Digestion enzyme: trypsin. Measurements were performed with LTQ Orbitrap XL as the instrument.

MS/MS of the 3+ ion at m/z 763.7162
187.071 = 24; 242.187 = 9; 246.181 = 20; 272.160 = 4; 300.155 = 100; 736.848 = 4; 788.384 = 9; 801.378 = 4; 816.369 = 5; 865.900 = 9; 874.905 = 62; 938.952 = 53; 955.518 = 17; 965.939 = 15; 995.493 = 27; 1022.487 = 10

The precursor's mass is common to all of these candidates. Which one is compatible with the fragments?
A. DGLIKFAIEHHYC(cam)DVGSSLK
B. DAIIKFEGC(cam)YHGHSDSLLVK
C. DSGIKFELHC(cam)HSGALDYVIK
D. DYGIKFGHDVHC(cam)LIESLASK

DAIIKFEGC(cam)YHGHSDSLLVK, choice B.

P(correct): 0.99
Ion assignments:
b2+: 187.071
internal-IK: 242.187
y2+: 246.181
a3+: 272.160
b3+: 300.155
y13++: 736.848
y14++: 801.378
y15++: 874.905
y16++: 938.952
y9+: 955.518
b17++: 965.939
y17++: 995.493
b18++: 1022.487